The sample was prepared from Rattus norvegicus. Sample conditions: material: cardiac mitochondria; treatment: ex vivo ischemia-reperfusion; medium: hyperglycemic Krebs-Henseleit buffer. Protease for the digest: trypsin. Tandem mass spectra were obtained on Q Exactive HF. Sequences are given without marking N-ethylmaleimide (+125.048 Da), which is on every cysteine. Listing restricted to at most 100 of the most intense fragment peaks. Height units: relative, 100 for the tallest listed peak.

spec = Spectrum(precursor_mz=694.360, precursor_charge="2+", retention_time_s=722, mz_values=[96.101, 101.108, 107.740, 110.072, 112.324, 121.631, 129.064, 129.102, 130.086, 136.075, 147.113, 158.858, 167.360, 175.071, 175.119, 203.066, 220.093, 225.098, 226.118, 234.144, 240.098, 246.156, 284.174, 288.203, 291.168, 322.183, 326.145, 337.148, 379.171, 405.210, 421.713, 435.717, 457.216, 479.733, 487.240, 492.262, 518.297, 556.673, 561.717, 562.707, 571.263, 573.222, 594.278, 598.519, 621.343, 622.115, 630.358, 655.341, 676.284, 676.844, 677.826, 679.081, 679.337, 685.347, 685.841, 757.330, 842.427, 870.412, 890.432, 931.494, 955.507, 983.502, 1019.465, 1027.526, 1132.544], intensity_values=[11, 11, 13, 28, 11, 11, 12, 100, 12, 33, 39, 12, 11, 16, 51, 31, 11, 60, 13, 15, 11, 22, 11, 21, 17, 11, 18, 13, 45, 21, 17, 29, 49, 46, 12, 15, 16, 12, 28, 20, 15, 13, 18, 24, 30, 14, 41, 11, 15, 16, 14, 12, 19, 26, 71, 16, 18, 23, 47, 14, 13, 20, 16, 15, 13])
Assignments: 101.108 imm K, 110.072 imm H, 129.102 y1-H2O, 130.086 y1-NH3, 136.075 imm Y, 147.113 y1, 234.144 y2, 291.168 y3, 379.171 b6^2, 405.210 y4, 435.717 b7^2, 457.216 b4, 492.262 b8^2, 518.297 y5, 594.278 b5, 685.347 p-H2O^2, 685.841 p-NH3^2, 757.330 b6, 842.427 a7, 870.412 b7, 931.494 y8, 955.507 a8, 983.502 b8
Candidate peptides:
1) RQGDHYILNGSK [high, 99%]
PTMs: none
Formula: C59H94N20O19
Monoisotopic mass: 1386.7004 Da
Explained intensity: 44%
Bonds covered: 8 of 11
Neutral mass: 1386.705 Da
Residues whose order the peaks leave open: R1-D4